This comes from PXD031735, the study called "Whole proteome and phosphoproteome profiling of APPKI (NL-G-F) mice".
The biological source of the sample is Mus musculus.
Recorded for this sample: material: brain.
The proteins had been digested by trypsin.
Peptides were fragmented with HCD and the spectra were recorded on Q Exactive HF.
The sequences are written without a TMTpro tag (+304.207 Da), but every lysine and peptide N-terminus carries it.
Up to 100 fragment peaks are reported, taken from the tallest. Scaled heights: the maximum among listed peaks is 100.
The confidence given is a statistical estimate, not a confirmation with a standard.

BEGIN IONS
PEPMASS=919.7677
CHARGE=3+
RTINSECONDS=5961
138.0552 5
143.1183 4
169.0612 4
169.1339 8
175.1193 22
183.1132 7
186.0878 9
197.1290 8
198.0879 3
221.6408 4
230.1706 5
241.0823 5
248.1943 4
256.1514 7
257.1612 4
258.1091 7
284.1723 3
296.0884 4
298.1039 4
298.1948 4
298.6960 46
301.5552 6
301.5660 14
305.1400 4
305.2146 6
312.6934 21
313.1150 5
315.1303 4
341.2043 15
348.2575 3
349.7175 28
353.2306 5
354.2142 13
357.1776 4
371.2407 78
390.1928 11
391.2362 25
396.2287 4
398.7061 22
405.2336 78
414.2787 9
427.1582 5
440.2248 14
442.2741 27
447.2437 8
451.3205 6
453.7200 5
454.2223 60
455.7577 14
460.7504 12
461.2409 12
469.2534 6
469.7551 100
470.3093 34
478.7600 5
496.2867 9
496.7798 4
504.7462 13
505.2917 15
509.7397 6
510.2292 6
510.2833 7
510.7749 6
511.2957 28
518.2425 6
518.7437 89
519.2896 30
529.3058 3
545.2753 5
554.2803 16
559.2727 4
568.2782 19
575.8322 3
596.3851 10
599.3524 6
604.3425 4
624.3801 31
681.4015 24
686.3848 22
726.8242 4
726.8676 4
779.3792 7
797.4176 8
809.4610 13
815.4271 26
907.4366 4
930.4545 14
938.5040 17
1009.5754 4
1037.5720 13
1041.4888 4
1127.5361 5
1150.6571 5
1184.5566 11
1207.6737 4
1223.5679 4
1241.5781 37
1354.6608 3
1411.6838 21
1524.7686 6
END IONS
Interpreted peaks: 169.13 internal VP-28, 175.12 y1, 186.09 internal GQ, 197.13 internal VP, 221.64 b1^2, 256.15 b2-98^2, 257.16 y2-17, 258.11 internal QE, 305.14 b2^2, 305.21 intact tag, 312.69 b3-98^2, 315.13 internal GQE, 341.20 b4-98^2, 353.23 y3-18, 354.21 y3-17, 357.18 internal QEV, 371.24 y3, 390.19 b4^2, 405.23 b5-98^2, 414.28 a1, 442.27 b1, 454.22 b5^2, 469.76 b6-98^2, 470.31 y4, 509.74 b6-18^2, 510.23 b6-17^2, 511.30 b2-98, 518.74 b6^2, 519.29 b7-98^2, 559.27 b7-18^2, 568.28 b7^2, 575.83 b8-98^2, 599.35 y5, 604.34 b9-98^2, 624.38 b3-98, 681.40 b4-98, 686.38 y6, 726.82 y13^2, 779.38 b4, 797.42 y7-18, 809.46 b5-98, 815.43 y7, 907.44 b5, 930.45 y8, 938.50 b6-98, 1037.57 b7-98, 1041.49 y9-17, 1127.54 y10-98, 1150.66 b8-98, 1184.56 y11-98, 1207.67 b9-98, 1241.58 y12-98, 1354.66 y13-98, 1411.68 y14-98, 1524.77 y15-98
Ranked matches:
* HS(+79.97)LGQEVIGIGGS(+79.97)QDESEVPVR: 99%
Modifications: phosphorylation on S2 and phosphorylation on S13; Elemental formula: C104[13C]7H184N30[15N]2O45P2; Calculated mass: 2756.2744 Da; Mass error: +2.5 ppm; Cleavages seen: 14 of 21; Protein match: 182 kDa tankyrase-1-binding protein (Tnks1bp1, P58871); Protein's organism: Mus musculus; Neutral mass: 2756.281 Da; Residues whose order the peaks leave open: L3-G4, I8-G9, I10-Q14, P20-V21